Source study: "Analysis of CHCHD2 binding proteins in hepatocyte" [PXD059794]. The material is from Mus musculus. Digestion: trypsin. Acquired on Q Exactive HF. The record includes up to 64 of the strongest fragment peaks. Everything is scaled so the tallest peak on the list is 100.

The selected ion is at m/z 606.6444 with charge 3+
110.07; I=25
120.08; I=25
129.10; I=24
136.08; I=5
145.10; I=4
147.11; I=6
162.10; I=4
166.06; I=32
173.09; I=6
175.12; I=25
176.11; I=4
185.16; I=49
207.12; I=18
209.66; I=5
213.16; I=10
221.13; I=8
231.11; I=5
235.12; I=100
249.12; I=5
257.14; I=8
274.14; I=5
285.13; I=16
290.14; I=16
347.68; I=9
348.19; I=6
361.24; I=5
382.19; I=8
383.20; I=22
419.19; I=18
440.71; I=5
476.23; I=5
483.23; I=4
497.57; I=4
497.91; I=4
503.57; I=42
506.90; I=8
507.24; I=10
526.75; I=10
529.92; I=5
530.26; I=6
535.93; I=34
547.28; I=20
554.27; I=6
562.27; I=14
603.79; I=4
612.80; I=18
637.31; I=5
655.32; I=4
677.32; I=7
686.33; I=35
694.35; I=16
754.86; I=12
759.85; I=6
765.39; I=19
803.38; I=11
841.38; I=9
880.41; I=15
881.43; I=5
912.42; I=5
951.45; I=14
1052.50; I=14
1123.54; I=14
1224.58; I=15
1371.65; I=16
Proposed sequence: VIPHFTATADAFKEDR (very high, 99%)
Modifications: none; Formula: C82H124N22O25; Calculated mass: 1816.9108 Da; Mass error: +0.3 ppm; Backbone bonds with an ion: 14 of 15; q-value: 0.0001; From protein: Protein disulfide-isomerase A5 (Pdia5, Q921X9); Position in protein: 430-445; Taxon: Mus musculus; Measured neutral mass: 1816.911 Da; Order taken from the database: V1-I2
Explained peaks:
mz,ion
110.07,Imm-H
120.08,Imm-F
145.10,internal-TA-CO
173.09,internal-TA
175.12,y1
185.16,a2
207.12,internal-PH-CO
213.16,b2
221.13,internal-FT-CO
231.11,internal-FT-H2O
235.12,internal-PH
249.12,internal-FT
257.14,internal-HF-CO
274.14,y4++
285.13,internal-HF
290.14,y2
347.68,y5++
382.19,internal-PHF
383.20,y6++
419.19,y3
440.71,y7++
476.23,y8++
483.23,internal-PHFT
503.57,y13+++
526.75,y9++
530.26,y4-NH3
535.93,y14+++
547.28,y4
554.27,internal-PHFTA
562.27,y10++
603.79,y11-H2O++
612.80,y11++
655.32,internal-PHFTAT
677.32,y5-NH3
686.33,y12++
694.35,y5
754.86,y13++
765.39,y6
803.38,y14++
880.41,y7
951.45,y8
1052.50,y9
1123.54,y10
1224.58,y11
1371.65,y12